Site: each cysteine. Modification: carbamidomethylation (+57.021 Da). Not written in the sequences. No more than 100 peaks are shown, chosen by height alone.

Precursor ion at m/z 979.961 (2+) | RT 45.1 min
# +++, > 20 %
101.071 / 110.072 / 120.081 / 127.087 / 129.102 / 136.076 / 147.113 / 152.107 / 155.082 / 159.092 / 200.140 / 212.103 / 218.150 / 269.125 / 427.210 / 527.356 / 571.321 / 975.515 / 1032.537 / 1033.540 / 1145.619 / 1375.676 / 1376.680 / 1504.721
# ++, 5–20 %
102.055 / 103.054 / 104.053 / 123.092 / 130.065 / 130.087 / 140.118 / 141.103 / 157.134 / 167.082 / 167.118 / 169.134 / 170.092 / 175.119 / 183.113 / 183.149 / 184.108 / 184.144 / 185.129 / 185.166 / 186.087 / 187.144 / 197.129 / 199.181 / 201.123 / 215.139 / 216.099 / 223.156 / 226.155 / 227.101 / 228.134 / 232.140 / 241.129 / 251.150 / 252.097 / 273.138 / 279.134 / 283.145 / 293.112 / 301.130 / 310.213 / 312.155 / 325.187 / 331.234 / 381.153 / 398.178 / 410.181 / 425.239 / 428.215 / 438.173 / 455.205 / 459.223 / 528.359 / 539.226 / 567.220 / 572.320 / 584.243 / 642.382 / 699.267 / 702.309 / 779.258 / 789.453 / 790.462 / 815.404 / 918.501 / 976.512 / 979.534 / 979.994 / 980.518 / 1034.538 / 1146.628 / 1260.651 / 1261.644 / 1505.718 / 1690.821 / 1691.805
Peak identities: y1 (147.11), y2 (218.15), y3 (331.23), y4 (527.36), y5 (642.38), y6 (789.45), y7 (918.50), y8 (975.52), y9 (1032.54), y10 (1145.62), y11 (1260.65), y12 (1375.68), y13 (1504.72), b2 (155.08), b3 (269.13), b4 (455.21), b5 (584.24), b6 (699.27), y1-18 (129.10), y1-17 (130.09), y2-18 (200.14), y2-17 (201.12), b3-17 (252.10), b4-17 (438.17), b5-17 (567.22), a2 (127.09), a3 (241.13), a4 (427.21), internal LA-28 (157.13), internal PN-28 (184.11), internal LA (185.13), internal PN (212.10), internal LGG (228.13), internal NW (301.13), internal K[Crotonyl]L (310.21), internal DK[Crotonyl] (312.16), internal DK[Crotonyl]L (425.24), internal FDK[Crotonyl] (459.22), immonium E (102.06), immonium F (120.08), immonium W (159.09), a4 isotope (428.22), y4 isotope (528.36), y6 isotope (790.46), y8 isotope (976.51), y9 isotope (1033.54), y9 2nd isotope (1034.54), y10 isotope (1146.63), y11 isotope (1261.64), y12 isotope (1376.68), y13 isotope (1505.72)
Hits:
1) GPNWEDDLGGEFDK[Crotonyl]LAK (very high)
Modifications: crotonylation on K14
Molecular formula: C88H127N21O30
Matched intensity: 61%
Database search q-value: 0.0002
Species: Escherichia coli

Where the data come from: The sample comes from Escherichia coli. The study asks whether lysine crotonylation occurs in Escherichia coli and how the crotonyltransferase YjgM affects polymyxin resistance through crotonylation of PmrA. Crotonylated peptides were enriched from whole-cell protein digests and analysed by LC-MS/MS. Only one wild-type run is deposited here. Conditions of this sample: material: whole-cell protein; genotype: wild type; extract: crotonyl-lysine peptide enrichment. The peptides come from proteins digested with trypsin. The mass spectrometer used was Q Exactive, with HCD as the fragmentation method.